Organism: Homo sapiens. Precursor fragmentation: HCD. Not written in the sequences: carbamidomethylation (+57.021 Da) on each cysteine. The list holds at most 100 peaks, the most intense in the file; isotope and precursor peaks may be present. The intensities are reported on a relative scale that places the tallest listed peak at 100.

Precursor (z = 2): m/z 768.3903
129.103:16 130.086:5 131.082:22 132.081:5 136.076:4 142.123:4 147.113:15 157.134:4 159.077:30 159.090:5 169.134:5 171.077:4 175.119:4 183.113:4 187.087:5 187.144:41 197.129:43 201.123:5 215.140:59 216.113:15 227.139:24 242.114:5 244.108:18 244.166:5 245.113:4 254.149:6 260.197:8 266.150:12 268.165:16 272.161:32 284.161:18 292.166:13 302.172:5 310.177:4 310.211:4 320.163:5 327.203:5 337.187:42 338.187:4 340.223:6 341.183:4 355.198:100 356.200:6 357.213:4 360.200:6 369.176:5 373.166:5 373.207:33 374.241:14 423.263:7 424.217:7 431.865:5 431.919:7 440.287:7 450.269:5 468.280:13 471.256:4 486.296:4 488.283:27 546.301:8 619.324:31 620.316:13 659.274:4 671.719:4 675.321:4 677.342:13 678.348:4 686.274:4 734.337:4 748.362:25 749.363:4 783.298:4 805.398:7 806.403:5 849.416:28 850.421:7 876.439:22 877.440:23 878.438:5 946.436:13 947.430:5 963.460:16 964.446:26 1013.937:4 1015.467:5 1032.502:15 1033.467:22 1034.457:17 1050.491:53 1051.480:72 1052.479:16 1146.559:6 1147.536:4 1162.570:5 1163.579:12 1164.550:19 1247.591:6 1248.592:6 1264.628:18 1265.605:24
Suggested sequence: SAITLSNTEMNNIK
Assignment confidence: 99%
Cleavages seen: 12 of 13 | Source protein: Aprataxin and PNK-like factor (APLF, Q8IW19) | Location: 275-288 | Observed mass: 1534.766 Da
Fragment annotation: 355.198 [b4-H2O+], 215.140 [internal IT], 1050.491 [y9+], 197.129 [internal IT-H2O], 187.144 [internal IT-CO], 373.207 [b4+], 272.161 [b3+], 619.324 [y5+], 159.077 [b2+], 849.416 [y7+], 488.283 [y4+], 748.362 [y6+], 131.082 [a2+], 1033.467 [y9-NH3+], 284.161 [internal TLS-H2O], 1264.628 [y11+], 963.460 [y8+], 129.103 [y1-H2O+], 147.113 [y1+], 374.241 [y3+], 468.280 [b5-H2O+], 946.436 [y8-NH3+], 1163.579 [y10+], 260.197 [y2+], 850.421 [y7+ isotope], 254.149 [b3-H2O+], 1248.592 [y11-NH3+ isotope], 1247.591 [y11-NH3+], 356.200 [b4-H2O+ isotope], 1146.559 [y10-NH3+], 201.123 [internal LS], 302.172 [internal TLS], 130.086 [y1-NH3+], 244.166 [a3+], 183.113 [internal LS-H2O], 357.213 [y3-NH3+], 749.363 [y6+ isotope], 486.296 [b5+], 471.256 [y4-NH3+]